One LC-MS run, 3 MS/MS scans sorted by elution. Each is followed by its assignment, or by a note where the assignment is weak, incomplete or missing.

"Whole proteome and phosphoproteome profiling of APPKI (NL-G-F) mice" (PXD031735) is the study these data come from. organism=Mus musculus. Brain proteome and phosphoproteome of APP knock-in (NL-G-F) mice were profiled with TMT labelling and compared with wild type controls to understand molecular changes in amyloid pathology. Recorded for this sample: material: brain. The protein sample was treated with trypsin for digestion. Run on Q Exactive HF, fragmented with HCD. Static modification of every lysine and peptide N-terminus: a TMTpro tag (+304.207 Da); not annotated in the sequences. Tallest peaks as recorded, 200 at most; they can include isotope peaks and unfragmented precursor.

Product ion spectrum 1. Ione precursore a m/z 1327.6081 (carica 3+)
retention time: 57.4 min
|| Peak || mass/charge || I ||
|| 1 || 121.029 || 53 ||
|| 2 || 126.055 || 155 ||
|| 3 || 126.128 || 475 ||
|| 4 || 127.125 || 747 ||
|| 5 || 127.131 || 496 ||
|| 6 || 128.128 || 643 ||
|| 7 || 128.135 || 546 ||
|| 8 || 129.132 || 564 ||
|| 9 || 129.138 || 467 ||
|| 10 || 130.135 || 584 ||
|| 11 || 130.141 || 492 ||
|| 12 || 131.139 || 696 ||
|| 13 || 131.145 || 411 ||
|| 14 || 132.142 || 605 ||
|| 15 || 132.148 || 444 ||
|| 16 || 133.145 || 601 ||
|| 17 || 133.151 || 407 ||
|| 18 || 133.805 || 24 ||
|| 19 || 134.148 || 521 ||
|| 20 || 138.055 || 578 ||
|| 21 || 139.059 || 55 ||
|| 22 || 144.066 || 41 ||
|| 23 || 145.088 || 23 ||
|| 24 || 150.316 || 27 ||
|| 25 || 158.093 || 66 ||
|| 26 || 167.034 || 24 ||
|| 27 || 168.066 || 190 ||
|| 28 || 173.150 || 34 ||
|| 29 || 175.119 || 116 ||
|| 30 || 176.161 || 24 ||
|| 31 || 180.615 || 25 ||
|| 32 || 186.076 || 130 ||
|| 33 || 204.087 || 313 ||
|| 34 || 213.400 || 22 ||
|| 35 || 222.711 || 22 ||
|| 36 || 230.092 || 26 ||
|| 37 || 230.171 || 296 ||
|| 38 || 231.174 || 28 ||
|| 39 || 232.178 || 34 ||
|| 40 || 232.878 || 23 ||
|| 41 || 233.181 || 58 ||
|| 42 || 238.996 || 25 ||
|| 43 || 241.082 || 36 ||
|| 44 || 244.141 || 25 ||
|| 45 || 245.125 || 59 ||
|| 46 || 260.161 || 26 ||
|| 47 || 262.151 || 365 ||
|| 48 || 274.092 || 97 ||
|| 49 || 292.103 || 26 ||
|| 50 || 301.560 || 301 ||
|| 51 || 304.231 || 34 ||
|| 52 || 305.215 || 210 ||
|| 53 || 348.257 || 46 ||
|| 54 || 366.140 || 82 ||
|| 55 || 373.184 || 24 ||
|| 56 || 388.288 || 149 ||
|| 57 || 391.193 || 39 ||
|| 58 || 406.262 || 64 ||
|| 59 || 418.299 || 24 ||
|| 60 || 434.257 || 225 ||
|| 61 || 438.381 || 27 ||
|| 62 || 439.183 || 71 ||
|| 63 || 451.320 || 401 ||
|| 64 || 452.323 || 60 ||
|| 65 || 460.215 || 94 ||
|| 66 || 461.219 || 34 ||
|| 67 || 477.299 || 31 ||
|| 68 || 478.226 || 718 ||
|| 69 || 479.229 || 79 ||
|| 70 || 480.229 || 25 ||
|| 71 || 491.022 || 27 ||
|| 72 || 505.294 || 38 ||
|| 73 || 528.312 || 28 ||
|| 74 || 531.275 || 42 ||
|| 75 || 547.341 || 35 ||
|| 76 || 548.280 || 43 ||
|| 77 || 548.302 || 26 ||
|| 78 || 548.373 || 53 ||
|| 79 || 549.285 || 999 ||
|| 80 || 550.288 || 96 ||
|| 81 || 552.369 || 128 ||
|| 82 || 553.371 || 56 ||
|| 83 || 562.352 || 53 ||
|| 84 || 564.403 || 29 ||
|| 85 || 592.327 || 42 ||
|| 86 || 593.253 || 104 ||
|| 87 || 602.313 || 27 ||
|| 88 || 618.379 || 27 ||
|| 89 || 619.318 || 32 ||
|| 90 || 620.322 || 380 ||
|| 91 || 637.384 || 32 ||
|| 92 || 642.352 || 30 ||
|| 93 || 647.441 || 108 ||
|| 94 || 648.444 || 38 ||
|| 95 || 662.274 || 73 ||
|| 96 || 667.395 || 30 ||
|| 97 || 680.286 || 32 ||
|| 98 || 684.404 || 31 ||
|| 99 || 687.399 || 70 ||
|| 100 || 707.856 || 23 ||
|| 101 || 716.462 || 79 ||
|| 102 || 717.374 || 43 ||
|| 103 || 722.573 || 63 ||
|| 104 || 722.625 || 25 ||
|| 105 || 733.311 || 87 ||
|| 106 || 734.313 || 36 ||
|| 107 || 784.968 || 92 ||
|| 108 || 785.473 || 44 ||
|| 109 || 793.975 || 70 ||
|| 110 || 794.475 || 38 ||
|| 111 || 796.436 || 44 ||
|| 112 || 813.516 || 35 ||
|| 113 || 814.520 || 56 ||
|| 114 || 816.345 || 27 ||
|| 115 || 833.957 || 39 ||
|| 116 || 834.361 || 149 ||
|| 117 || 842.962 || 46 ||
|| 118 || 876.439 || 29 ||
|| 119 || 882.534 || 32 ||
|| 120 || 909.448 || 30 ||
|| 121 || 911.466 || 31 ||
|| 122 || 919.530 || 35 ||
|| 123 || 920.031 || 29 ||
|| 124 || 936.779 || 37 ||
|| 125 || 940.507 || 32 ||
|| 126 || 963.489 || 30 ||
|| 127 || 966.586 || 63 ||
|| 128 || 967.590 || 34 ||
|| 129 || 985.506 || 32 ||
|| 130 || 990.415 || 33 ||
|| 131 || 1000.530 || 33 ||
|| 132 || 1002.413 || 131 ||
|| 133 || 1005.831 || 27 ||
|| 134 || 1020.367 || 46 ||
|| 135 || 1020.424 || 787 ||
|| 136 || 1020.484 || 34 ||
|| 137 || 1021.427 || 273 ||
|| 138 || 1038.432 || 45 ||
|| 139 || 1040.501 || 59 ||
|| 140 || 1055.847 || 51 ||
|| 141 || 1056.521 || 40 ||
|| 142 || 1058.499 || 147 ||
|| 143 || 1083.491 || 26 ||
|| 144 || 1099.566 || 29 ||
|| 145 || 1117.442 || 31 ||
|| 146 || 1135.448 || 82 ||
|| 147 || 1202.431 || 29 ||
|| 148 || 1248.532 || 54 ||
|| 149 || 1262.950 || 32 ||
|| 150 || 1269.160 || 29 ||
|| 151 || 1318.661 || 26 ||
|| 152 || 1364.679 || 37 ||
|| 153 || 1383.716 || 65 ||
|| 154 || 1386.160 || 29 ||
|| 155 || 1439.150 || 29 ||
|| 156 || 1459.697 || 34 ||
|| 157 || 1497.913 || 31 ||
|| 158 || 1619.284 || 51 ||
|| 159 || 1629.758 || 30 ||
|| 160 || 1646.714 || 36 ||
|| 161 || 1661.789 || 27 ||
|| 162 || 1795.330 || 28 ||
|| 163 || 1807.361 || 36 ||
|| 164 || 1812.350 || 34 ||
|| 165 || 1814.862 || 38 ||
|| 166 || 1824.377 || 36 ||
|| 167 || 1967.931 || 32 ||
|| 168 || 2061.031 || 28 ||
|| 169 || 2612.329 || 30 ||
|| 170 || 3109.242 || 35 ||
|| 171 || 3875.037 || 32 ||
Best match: EDAPPEDKES[+79.9663]ESEAKLDGETAS[+79.9663]DSESR
How sure: favoured, 65%
Next best: EDAPPEDKES[+79.9663]ESEAKLDGET[+79.9663]ASDSESR [outside chance, 25%]; EDAPPEDKESES[+79.9663]EAKLDGETAS[+79.9663]DSESR [outside chance, 5%]
Protein: Phosphatidate cytidylyltransferase 2 (Cds2, Q99L43) | Location: 11-37 | Protein's organism: Mus musculus
Marked peaks, assuming the first:
mz,ion
126.13,reporter ion
127.13,reporter ion
127.13,reporter ion
128.13,reporter ion
128.14,reporter ion
129.13,reporter ion
129.14,reporter ion
130.14,reporter ion
130.14,reporter ion
131.14,reporter ion
131.15,reporter ion
132.14,reporter ion
132.15,reporter ion
133.15,reporter ion
133.15,reporter ion
134.15,reporter ion
158.09,y1-NH3+
175.12,y1+
244.14,y2-H2O+
245.13,y2-NH3+
262.15,y2+
305.22,tag ion
373.18,y3-H2O+
391.19,y3+
406.26,a1+
434.26,b1+
439.18,PPED internal
460.22,y4-H2O+
461.22,y4-H2O+ iso1
478.23,y4+
479.23,y4+ iso1
480.23,y4+ iso2
531.28,b2-H2O+
549.29,b2+
550.29,b2+ iso1
562.35,KE internal
592.33,a3+
593.25,y5+
602.31,b3-H2O+
620.32,b3+
662.27,y6-H3PO4+
717.37,b4+
733.31,y7-H3PO4+
734.31,y7-H3PO4+ iso1
834.36,y8-H3PO4+
876.44,y14-H3PO4++
1000.53,PPEDKE internal
1020.42,y10-H3PO4+
1021.43,y10-H3PO4+ iso1
1058.50,b7+
1135.45,y11-H3PO4+
1248.53,y12-H3PO4+
1269.16,b15-H3PO4++

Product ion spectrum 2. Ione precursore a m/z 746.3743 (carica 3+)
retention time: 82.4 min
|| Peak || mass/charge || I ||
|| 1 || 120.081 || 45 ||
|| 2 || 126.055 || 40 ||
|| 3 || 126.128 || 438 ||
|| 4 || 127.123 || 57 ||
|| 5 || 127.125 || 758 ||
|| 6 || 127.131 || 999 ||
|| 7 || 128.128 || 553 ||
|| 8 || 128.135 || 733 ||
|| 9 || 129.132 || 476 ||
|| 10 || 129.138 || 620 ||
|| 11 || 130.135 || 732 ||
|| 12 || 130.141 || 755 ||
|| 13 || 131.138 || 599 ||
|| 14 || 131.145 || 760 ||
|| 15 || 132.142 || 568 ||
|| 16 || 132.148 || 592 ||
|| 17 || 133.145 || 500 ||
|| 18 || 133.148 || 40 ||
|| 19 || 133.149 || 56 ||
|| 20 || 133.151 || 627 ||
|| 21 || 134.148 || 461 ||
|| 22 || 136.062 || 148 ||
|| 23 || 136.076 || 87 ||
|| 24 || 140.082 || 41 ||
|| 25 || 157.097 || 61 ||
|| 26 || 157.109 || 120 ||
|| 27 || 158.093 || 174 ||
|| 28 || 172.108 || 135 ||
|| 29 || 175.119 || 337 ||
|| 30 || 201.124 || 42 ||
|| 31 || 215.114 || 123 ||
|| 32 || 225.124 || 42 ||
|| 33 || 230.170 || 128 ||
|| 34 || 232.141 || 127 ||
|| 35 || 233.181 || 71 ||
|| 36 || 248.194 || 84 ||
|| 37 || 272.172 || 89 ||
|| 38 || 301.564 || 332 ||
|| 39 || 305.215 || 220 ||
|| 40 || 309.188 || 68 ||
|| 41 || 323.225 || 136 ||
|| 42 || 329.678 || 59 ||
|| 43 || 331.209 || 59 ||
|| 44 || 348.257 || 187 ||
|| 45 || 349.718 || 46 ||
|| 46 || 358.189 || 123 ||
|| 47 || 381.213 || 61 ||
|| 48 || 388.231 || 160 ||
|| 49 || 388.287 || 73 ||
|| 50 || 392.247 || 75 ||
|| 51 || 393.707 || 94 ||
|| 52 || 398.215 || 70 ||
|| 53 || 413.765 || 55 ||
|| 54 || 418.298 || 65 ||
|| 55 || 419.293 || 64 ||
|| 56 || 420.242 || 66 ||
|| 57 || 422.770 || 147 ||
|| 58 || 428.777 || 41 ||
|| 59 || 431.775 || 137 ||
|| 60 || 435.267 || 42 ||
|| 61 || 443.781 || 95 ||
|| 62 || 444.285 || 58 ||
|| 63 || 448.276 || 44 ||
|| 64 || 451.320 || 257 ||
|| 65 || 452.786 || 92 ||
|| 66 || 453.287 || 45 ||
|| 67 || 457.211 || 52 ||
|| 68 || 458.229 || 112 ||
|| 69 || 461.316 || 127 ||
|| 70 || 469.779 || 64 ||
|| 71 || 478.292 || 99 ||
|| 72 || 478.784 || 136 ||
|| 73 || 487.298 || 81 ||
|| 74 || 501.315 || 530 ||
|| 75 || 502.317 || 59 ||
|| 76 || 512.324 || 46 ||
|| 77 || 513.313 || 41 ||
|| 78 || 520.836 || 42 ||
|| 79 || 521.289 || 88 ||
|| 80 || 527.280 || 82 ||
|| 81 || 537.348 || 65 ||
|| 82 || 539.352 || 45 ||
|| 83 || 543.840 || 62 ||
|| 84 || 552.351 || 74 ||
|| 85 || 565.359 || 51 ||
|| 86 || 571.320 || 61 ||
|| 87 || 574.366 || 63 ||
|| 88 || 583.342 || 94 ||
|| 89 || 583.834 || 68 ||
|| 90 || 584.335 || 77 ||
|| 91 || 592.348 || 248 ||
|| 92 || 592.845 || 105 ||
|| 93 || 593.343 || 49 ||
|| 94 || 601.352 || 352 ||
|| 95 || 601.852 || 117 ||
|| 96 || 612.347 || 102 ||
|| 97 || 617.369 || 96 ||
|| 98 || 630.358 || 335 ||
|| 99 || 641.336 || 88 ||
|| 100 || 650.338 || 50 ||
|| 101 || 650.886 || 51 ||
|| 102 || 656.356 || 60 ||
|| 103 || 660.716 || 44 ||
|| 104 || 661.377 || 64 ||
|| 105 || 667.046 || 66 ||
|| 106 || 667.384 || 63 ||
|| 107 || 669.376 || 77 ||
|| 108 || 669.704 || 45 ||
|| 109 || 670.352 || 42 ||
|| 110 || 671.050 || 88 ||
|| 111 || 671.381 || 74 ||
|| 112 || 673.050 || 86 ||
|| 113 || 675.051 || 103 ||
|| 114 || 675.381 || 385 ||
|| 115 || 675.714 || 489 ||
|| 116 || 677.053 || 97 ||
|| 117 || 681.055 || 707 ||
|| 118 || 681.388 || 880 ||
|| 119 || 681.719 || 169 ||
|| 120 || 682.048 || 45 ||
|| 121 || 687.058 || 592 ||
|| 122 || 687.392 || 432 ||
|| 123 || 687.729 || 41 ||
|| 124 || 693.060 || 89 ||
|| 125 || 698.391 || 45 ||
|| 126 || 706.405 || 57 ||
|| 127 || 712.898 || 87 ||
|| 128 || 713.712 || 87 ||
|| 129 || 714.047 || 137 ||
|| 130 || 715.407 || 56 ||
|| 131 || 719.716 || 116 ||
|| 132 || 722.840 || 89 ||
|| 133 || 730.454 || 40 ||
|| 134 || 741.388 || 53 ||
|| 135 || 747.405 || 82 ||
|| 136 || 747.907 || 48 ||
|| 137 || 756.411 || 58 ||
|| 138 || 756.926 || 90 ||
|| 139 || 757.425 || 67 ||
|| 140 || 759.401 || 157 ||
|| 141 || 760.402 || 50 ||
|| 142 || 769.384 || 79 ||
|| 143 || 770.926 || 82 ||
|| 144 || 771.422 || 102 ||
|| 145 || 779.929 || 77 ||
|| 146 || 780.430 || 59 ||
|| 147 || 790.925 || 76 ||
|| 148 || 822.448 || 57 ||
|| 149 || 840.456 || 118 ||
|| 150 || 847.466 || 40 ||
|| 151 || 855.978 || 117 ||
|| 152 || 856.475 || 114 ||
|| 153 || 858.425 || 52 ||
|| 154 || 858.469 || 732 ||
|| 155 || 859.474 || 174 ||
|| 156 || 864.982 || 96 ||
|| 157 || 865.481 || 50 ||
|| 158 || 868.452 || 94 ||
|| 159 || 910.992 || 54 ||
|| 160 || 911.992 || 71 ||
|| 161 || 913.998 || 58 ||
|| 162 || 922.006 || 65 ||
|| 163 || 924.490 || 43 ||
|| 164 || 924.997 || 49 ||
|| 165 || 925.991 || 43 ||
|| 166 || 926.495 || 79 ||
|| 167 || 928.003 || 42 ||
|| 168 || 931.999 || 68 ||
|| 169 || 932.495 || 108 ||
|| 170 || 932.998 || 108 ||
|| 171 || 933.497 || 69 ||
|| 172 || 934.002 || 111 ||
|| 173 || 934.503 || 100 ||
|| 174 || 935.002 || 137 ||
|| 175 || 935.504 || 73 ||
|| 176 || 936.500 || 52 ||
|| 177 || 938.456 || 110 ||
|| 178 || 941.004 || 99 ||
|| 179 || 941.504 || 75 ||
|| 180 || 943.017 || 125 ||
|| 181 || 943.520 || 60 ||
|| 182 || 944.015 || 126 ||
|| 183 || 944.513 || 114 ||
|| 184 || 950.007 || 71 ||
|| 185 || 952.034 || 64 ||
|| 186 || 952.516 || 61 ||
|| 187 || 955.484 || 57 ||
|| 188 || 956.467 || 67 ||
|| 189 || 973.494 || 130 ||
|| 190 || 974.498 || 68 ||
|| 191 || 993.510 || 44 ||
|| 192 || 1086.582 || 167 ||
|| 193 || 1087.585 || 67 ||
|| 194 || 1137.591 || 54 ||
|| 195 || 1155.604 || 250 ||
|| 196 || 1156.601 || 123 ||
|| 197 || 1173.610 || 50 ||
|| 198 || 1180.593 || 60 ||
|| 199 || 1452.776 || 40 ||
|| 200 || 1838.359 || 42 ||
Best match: RSS[+79.9663]IRS[+79.9663]IDVEELGVGR
How sure: favoured, 75%
Next best: RS[+79.9663]SIRS[+79.9663]IDVEELGVGR [outside chance, 20%]
Protein: Small G protein signaling modulator 2 (Sgsm2, Q80U12) | Location: 397-412 | Protein's organism: Mus musculus
Marked peaks, assuming the first:
mz,ion
126.13,reporter ion
127.12,reporter ion
127.13,reporter ion
127.13,reporter ion
128.13,reporter ion
128.14,reporter ion
129.13,reporter ion
129.14,reporter ion
130.14,reporter ion
130.14,reporter ion
131.14,reporter ion
131.15,reporter ion
132.14,reporter ion
132.15,reporter ion
133.15,reporter ion
133.15,reporter ion
133.15,reporter ion
133.15,reporter ion
134.15,reporter ion
157.11,y1-H2O+
158.09,y1-NH3+
175.12,y1+
215.11,y2-NH3+
232.14,y2+
305.22,tag ion
309.19,b3-H3PO4++
331.21,y3+
388.23,y4+
443.78,b5-H3PO4++
444.29,b5-H3PO4++ iso1
461.32,b1+
501.32,y5+
502.32,y5+ iso1
527.28,b6-H3PO4++
612.35,y6-H2O+
617.37,b3-H3PO4+
630.36,y6+
641.34,b8-H3PO4++
656.36,y12-H3PO4++
712.90,y13-H3PO4++
713.71,prec-H3PO4+++
714.05,prec-H3PO4+++ iso1
730.45,b4-H3PO4+
741.39,y7-H2O+
759.40,y7+
760.40,y7+ iso1
840.46,y8-H2O+
858.47,y8+
859.47,y8+ iso1
955.48,y9-H2O+
956.47,y9-NH3+
973.49,y9+
974.50,y9+ iso1
1086.58,y10+
1087.59,y10+ iso1
1155.60,y11-H3PO4+
1156.60,y11-H3PO4+ iso1

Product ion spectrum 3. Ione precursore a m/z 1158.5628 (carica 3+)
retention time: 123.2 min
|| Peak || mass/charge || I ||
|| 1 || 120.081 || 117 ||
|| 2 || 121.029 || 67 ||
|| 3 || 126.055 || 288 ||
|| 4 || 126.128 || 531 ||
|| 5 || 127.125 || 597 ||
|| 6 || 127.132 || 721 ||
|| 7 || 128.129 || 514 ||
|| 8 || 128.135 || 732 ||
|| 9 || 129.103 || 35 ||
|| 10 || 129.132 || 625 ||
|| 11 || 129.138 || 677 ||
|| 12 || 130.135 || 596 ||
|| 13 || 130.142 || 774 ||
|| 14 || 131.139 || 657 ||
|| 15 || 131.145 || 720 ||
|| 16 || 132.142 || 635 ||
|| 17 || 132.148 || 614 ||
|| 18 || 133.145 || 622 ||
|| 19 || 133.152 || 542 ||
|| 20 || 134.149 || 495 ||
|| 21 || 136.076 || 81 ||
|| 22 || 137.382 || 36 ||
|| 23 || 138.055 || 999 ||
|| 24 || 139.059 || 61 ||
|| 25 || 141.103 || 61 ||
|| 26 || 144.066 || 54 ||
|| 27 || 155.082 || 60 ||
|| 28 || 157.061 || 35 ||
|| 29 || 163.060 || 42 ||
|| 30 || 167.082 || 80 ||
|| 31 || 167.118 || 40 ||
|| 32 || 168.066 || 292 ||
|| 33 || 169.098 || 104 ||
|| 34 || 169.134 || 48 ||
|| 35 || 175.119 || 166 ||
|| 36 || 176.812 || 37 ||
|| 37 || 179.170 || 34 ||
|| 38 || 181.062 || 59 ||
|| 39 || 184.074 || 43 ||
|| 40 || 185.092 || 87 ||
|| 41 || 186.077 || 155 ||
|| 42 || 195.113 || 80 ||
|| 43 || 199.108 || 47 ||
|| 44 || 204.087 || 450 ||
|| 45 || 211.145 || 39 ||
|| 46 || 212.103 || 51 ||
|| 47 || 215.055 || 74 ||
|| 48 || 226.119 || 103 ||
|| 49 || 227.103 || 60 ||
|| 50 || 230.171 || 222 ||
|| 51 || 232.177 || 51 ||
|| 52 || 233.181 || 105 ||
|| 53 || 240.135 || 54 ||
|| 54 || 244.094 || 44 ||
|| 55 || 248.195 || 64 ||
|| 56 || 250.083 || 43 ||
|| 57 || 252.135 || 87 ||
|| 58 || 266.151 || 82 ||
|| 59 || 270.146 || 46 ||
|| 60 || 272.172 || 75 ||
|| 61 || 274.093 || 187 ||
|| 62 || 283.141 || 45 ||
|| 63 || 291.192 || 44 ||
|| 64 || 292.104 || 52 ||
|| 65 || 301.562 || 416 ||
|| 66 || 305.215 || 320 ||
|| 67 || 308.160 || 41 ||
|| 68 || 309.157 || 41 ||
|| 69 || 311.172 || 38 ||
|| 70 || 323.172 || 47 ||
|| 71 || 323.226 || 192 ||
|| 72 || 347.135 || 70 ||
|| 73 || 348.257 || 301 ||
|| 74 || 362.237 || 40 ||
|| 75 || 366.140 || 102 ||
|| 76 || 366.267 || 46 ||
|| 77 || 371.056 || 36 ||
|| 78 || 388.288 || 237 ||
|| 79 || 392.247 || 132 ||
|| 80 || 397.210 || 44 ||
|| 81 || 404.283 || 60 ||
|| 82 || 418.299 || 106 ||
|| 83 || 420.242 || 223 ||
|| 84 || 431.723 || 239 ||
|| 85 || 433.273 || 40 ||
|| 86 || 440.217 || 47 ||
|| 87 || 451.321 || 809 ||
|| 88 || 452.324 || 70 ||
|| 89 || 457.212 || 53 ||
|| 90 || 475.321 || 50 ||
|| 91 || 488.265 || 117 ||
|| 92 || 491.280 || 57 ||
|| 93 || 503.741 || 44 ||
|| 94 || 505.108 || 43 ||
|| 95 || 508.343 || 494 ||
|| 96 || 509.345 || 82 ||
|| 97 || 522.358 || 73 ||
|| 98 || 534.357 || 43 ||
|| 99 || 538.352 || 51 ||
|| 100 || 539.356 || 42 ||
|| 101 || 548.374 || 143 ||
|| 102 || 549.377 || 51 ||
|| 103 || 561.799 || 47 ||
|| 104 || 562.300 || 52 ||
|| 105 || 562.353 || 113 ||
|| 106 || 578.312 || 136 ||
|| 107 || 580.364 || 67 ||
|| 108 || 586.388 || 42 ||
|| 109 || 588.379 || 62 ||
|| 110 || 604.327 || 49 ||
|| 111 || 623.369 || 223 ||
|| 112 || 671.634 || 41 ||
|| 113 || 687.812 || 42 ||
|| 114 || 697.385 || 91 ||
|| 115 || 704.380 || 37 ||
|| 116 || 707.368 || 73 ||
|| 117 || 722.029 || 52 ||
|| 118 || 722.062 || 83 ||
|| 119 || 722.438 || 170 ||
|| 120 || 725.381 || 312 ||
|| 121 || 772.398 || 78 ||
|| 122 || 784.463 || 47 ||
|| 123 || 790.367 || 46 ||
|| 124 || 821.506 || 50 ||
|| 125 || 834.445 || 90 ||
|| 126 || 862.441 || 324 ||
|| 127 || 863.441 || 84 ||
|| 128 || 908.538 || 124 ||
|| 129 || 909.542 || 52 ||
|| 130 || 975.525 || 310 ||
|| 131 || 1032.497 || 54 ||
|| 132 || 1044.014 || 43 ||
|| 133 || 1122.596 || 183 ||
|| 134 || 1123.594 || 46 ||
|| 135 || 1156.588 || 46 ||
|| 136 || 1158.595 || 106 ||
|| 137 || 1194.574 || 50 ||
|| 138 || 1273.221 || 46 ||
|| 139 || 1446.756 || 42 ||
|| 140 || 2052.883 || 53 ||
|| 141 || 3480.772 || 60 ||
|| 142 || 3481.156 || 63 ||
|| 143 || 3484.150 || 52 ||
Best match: DASFHIFPATSTAES[+79.9663]S[+79.9663]PAANVSVVDGK
How sure: outside chance, 25%
Next best: DASFHIFPATS[+79.9663]TAESS[+79.9663]PAANVSVVDGK [outside chance, 20%]; DASFHIFPATST[+79.9663]AESS[+79.9663]PAANVSVVDGK [outside chance, 15%]; DASFHIFPAT[+79.9663]STAESS[+79.9663]PAANVSVVDGK [outside chance, 15%]
Marked peaks, assuming the first:
mz,ion
120.08,F immonium
126.13,reporter ion
127.13,reporter ion
127.13,reporter ion
128.13,reporter ion
128.14,reporter ion
129.13,reporter ion
129.14,reporter ion
130.14,reporter ion
130.14,reporter ion
131.14,reporter ion
131.15,reporter ion
132.14,reporter ion
132.15,reporter ion
133.15,reporter ion
133.15,reporter ion
134.15,reporter ion
240.14,PAA internal
252.14,PAT-H2O internal
270.15,PAT internal
305.22,tag ion
392.25,a1+
420.24,b1+
431.72,b5++
451.32,y1+
452.32,y1+ iso1
488.27,b6++
491.28,b2+
508.34,y2+
509.35,y2+ iso1
561.80,b7++
562.30,b7++ iso1
578.31,b3+
623.37,y3+
697.39,a4+
707.37,b4-H2O+
722.44,y4+
725.38,b4+
821.51,y5+
834.45,a5+
862.44,b5+
863.44,b5+ iso1
908.54,y6+
909.54,y6+ iso1
975.53,b6+
1122.60,b7+
1123.59,b7+ iso1